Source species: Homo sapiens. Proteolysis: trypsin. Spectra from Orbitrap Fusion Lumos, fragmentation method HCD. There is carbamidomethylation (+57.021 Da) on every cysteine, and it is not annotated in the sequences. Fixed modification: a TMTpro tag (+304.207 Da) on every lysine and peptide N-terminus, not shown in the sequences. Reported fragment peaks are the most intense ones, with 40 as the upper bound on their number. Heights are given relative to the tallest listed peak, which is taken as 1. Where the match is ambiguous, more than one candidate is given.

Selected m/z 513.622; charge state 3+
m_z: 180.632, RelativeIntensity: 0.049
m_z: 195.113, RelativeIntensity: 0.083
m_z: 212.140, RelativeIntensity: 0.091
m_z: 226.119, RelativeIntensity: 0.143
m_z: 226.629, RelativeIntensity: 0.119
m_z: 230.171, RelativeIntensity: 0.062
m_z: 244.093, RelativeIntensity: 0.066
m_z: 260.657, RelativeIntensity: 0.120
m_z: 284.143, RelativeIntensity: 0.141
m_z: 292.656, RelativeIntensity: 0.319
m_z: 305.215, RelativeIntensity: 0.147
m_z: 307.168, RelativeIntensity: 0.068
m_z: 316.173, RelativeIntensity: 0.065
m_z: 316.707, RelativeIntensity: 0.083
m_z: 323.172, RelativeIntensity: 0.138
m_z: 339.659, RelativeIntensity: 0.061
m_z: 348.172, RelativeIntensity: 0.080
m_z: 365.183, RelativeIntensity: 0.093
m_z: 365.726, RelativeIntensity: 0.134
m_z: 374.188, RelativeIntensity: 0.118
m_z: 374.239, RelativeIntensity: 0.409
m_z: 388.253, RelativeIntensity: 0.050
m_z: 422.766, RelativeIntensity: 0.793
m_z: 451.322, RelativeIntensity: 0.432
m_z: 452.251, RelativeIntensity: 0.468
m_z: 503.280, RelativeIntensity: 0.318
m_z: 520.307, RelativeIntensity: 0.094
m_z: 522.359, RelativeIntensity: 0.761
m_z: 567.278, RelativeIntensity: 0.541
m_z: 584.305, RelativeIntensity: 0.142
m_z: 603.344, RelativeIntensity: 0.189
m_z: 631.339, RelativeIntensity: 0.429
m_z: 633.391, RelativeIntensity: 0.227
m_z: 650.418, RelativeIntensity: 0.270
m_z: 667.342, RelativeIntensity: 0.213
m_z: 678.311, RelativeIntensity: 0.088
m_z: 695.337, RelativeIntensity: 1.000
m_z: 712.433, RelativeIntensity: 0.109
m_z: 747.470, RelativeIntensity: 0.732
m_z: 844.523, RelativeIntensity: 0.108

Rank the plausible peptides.
M(+15.99)DQPPQAK, secure

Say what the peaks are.
int PP at 195.113; int QP at 226.119; int DQ at 244.093; cleaved tag at 305.215; int QPP at 323.172; y4-NH3²⁺ at 365.726; y4²⁺ at 374.239; y5²⁺ at 422.766; y1 at 451.322; b1 at 452.251; b2-CH4SO at 503.280; y2 at 522.359; b2 at 567.278; b3-CH4SO at 631.339; y3-NH3 at 633.391; y3 at 650.418; a3 at 667.342; b3-NH3 at 678.311; b3 at 695.337; y4 at 747.470; y5 at 844.523

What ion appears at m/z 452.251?
m/z 452.251 is identified as b1, representing the first residue (M), charge 1+.

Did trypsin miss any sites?
It has none.

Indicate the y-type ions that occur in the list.
y1, y2, y3, y4 and y5.

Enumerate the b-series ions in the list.
b1, b2 and b3.